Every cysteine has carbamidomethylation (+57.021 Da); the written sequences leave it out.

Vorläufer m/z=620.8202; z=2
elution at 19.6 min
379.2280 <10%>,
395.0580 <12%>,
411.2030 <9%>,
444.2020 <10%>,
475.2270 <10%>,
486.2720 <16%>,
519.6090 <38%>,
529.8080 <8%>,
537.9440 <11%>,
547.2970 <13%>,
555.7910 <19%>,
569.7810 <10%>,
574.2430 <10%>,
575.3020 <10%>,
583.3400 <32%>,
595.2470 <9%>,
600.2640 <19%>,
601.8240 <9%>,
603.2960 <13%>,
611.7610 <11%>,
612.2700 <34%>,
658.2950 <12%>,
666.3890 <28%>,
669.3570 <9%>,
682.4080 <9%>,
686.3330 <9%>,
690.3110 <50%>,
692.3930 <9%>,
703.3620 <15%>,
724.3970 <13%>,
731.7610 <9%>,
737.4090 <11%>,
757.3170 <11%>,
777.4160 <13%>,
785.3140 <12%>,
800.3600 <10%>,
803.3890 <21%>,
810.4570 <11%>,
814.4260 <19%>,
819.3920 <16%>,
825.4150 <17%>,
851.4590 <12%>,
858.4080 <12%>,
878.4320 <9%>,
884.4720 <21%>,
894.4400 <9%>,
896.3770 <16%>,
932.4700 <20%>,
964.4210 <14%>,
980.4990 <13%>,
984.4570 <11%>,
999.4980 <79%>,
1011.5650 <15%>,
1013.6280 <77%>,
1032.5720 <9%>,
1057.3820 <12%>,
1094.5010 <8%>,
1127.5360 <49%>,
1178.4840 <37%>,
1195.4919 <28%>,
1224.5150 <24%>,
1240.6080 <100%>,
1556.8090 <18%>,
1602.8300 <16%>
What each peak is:
y5: 583.3400
y6: 682.4080
y8: 884.4720
y9: 999.4980
y10: 1127.5360
b4: 444.2020
b6: 658.2950
b9-NH3: 964.4210
Possible peptides: {"IQDSDVPEPIK": 0.99}
Calculated mass: 1239.6347 Da
Mass error: -7.1 ppm
Backbone bonds with an ion: 6 of 10
From protein: Na+/H+ antiporter (PDIGIT_LOCUS14453, A0A9W4USY8)
Organism: Periconia digitata
Specificity: one end was not made by the enzyme
Order not fixed by the main ion series: P7-K11

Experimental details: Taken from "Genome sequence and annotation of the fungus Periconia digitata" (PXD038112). Species of origin: Periconia digitata. The sample: strain: Y3 (CNCM I-4278); material: mycelium. The proteins underwent trypsin digestion. Acquisition instrument: timsTOF Pro.